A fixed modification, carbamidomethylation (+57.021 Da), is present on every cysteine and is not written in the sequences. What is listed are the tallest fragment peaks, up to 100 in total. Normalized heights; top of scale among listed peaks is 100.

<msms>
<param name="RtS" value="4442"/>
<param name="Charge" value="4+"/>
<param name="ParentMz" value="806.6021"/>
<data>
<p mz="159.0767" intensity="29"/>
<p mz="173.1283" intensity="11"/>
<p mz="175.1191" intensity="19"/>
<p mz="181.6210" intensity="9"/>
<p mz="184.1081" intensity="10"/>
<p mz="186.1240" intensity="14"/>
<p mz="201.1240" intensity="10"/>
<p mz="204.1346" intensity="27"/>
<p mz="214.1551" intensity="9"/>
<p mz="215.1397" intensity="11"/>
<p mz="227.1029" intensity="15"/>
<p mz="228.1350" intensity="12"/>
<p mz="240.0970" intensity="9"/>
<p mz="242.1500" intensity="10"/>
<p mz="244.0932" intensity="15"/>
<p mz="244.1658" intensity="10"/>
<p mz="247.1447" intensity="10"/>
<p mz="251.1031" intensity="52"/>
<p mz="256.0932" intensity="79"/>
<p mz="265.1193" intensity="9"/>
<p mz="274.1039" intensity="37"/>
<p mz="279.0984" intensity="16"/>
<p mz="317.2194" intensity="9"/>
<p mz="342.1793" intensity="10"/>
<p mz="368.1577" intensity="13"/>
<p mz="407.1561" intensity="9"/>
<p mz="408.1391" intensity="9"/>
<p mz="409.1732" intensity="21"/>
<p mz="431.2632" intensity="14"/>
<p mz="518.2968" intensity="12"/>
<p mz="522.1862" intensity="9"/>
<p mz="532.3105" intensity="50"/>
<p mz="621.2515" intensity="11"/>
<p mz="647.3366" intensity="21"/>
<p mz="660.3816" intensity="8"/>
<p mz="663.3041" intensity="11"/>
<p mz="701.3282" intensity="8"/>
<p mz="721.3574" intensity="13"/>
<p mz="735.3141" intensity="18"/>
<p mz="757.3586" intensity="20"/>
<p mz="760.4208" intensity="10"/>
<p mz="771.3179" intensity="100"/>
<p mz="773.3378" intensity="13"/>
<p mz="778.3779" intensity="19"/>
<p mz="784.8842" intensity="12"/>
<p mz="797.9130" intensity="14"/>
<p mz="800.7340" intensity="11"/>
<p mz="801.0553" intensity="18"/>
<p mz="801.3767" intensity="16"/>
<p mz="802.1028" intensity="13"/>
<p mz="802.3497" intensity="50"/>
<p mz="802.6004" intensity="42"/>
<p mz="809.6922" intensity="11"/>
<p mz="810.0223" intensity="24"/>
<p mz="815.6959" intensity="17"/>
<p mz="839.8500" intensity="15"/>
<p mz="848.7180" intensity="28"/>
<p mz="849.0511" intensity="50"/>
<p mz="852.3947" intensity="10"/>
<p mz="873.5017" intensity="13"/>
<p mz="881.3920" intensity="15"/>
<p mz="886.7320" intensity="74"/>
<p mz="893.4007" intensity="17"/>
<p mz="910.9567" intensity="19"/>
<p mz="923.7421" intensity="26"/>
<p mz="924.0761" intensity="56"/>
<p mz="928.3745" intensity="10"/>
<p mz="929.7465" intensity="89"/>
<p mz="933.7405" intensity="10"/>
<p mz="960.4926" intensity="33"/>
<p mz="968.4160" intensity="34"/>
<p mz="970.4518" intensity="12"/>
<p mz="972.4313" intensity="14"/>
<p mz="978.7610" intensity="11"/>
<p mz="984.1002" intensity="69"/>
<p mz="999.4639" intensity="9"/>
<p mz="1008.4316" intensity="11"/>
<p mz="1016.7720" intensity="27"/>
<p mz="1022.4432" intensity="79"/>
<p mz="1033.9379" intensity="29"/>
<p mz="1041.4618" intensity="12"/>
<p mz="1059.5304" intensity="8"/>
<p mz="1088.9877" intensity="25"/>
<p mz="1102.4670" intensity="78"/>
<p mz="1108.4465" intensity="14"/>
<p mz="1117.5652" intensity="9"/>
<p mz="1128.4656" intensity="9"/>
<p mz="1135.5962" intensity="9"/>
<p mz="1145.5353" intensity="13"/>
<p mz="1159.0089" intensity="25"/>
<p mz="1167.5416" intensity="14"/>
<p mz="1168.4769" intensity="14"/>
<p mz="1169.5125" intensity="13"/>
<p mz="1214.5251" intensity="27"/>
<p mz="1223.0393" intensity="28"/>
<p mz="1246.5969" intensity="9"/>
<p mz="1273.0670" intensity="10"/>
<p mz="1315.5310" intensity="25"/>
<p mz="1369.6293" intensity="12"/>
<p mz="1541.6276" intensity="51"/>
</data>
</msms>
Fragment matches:
159.08  b2
173.13  int SI-CO
186.12  y2-H2O
201.12  int SI
204.13  y2
214.16  int QI-CO
227.10  int PE
228.14  int VQ
242.15  int QI
244.09  int EN
251.10  int DY-CO
256.09  b3-H2O
274.10  b3
279.10  int DY
317.22  y3
342.18  int NVQ
407.16  int YEN
408.14  int DYE
431.26  y5
522.19  int DYEN
532.31  y6
647.34  y7
735.31  y20 3+
771.32  y14 2+
778.38  y8
802.10  p-H2O 4+
802.35  p-NH3 4+
802.60  p-NH3 4+ isotope
815.70  y22 3+
839.85  y15 2+
848.72  y23 3+
849.05  y23 3+ isotope
886.73  y24 3+
893.40  y9
929.75  y25 3+
968.42  y18 2+
984.10  y26 3+
1008.43  y10
1022.44  y27 3+
1033.94  y19 2+
1102.47  y20 2+
1159.01  y21 2+
1223.04  y22 2+
1315.53  y12
1541.63  y14
Putative peptide: GTDYENVQIHMGSIHPEFCDDMDTGGLGK, probability 99%
Elemental formula: C135H203N37O49S3
Precursor error: +3.1 ppm
Explained intensity: 64%
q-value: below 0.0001
Protein: Chromosome alignment-maintaining phosphoprotein 1 (Champ1, A0A9J7EZD3)
Protein positions: 23-51
Another precursor seems to contribute: SHYVDVDPENQNFLLESNLGK (3+, m/z 806.73): y5 518.30, b6 701.33, y7 760.42, y8 873.50

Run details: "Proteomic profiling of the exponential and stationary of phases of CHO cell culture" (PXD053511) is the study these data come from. Sample from Cricetulus griseus. The digesting enzyme was trypsin. Mass spectrometer Orbitrap Eclipse, fragmentation HCD.